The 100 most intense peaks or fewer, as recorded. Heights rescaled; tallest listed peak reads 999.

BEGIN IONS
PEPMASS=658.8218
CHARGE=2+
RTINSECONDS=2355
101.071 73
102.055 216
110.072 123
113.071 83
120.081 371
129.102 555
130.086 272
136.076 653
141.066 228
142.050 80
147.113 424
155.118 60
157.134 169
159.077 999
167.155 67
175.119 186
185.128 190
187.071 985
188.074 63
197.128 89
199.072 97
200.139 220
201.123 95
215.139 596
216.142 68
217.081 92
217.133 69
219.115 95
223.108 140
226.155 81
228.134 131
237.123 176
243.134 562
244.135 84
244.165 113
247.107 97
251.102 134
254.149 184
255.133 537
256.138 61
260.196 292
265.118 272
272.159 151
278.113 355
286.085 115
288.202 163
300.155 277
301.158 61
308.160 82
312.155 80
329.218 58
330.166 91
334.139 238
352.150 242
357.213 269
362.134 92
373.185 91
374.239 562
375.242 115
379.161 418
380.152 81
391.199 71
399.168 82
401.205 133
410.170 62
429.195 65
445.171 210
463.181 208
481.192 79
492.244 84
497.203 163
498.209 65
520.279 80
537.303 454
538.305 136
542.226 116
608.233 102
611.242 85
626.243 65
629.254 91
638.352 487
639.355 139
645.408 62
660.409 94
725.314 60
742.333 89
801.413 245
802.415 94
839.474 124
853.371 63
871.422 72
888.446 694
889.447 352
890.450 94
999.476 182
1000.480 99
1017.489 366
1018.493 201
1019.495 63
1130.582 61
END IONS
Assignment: N(deam)ALESYTYNIK
Match probability: 0.99
Modifications: deamidation on N1; Theoretical neutral mass: 1315.6296 Da; Mass error: -0.4 ppm; Intensity explained: 75%; Bond coverage: 9 of 10; From protein: Heat shock-related 70 kDa protein 2 (HSPA2, P54652); Location: 543-553; Taxon: Homo sapiens; Measured neutral mass: 1315.629 Da; Residues the ladder does not order: N1-A2
Fragment assignments: 102.06 immonium E, 129.10 y1-H2O, 130.09 y1-NH3, 136.08 immonium Y, 147.11 y1, 157.13 int(AL-CO), 159.08 a2, 185.13 int(AL), 187.07 b2, 188.07 b2 iso1, 199.07 int(ES-H2O), 200.14 int(NI-CO), 215.14 int(LE-CO), 216.14 int(LE-CO) iso1, 217.08 int(ES), 223.11 int(SY-CO), 228.13 int(NI), 237.12 int(YT-CO), 243.13 int(LE), 244.14 int(LE) iso1, 247.11 int(YT-H2O), 251.10 int(SY), 260.20 y2, 265.12 int(YT), 272.16 a3, 278.11 int(YN), 300.16 b3, 301.16 b3 iso1, 312.16 int(LES-H2O), 330.17 int(LES), 334.14 int(SYT-H2O), 352.15 int(SYT), 357.21 y3-NH3, 374.24 y3, 375.24 y3 iso1, 379.16 int(TYN), 391.20 int(YNI), 401.21 a4, 429.20 b4, 481.19 int(ESYT), 492.24 int(TYNI), 520.28 y4-NH3, 537.30 y4, 538.31 y4 iso1, 542.23 int(YTYN), 638.35 y5, 639.36 y5 iso1, 801.41 y6, 802.42 y6 iso1, 871.42 y7-NH3, 888.45 y7, 889.45 y7 iso1, 890.45 y7 iso2, 999.48 y8-H2O, 1000.48 y8-H2O iso1, 1017.49 y8, 1018.49 y8 iso1, 1019.50 y8 iso2, 1130.58 y9

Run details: Species of origin: Homo sapiens. Conditions of this sample: material: ejaculated spermatozoa. Digestion: trypsin. Fragmentation | HCD.